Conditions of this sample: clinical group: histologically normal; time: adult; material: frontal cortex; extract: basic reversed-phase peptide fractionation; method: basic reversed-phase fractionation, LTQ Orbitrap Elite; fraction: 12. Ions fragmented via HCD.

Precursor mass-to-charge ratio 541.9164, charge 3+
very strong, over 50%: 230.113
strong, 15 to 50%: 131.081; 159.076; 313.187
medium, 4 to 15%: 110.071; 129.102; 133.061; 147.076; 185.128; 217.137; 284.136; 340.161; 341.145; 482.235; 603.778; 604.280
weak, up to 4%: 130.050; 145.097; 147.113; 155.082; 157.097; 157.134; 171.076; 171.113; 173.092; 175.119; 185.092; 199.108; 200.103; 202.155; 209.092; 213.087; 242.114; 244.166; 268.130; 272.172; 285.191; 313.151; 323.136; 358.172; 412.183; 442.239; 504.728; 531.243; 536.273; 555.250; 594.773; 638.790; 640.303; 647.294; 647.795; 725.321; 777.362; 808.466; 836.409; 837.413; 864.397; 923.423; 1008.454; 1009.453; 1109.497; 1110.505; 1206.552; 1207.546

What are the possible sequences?
SAATSPTGSSHGTPTHQ
Match confidence: secure, 99%

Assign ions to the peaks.
imm. H = 110.071 | y(1)-NH3 = 130.050 | a(2) = 131.081 | int(AT-CO) = 145.097 | y(1) = 147.076 | int(AT-H2O) = 155.082 | int(SP-CO) = 157.097 | b(2) = 159.076 | int(PT-CO) = 171.113 | int(AT) = 173.092 | int(SP) = 185.092 | int(PT) = 199.108 | b(3) = 230.113 | y(2) = 284.136 | b(4)-H2O = 313.151 | y(4) = 482.235 | y(10)^2 = 504.728 | y(11)^2 = 555.250 | y(12)-H2O^2 = 594.773 | y(12)^2 = 603.778 | y(12)^2 isotope = 604.280 | y(6) = 640.303 | y(13)^2 = 647.294 | y(13)^2 isotope = 647.795 | y(7) = 777.362 | y(8) = 864.397 | y(10) = 1008.454 | y(10) isotope = 1009.453 | y(11) = 1109.497 | y(12) = 1206.552 | y(12) isotope = 1207.546

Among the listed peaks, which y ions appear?
y1, y2, y4, y6, y7, y8, y10, y11, y12 and y13.